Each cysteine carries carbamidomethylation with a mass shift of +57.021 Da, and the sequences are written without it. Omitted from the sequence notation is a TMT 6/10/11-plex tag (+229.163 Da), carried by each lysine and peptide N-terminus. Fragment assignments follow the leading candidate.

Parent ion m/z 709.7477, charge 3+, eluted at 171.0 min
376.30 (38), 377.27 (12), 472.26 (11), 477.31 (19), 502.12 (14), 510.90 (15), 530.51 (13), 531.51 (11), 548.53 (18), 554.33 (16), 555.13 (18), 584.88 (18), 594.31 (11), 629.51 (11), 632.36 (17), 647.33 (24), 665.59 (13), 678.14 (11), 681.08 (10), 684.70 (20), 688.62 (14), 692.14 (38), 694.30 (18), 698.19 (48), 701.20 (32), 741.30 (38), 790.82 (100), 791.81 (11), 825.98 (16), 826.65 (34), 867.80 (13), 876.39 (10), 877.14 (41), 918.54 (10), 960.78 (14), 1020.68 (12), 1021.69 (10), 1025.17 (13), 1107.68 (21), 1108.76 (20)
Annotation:
y1 376.30
y1 isotope 377.27
y2 477.31
y7++ 510.90
y3 548.53
b8++ 554.33
y4 647.33
b10++ 684.70
b11++ or y11++ 741.30
b12++ or y12++ 790.82
b13++ 825.98
b14-H2O++ 867.80
b14++ 876.39
b7 960.78
y7 1020.68
y7 isotope 1021.69
b8 1107.68
Candidates:
1) GIFVQSVM(+15.99)PYLVATK (confidence 0.99)
Mods: oxidation on M8; Elemental formula: C94[13C]8H165N19[15N]2O25S; Mass error: -0.1 ppm; Share of listed intensity explained: 48%; Precursor neutral mass: 2126.221 Da

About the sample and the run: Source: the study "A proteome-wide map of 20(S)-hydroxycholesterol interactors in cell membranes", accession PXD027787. Sample: Mus musculus. Recorded for this sample: strain: NIH3T3; material: cell lysate; extract: biotinylated 20(S)-hydroxycholesterol probe pulldown; method: TMT10plex labelling, real-time search. The proteins underwent trypsin digestion. Spectra were acquired by CID fragmentation. Expect fragment mass errors of up to 0.5 m/z.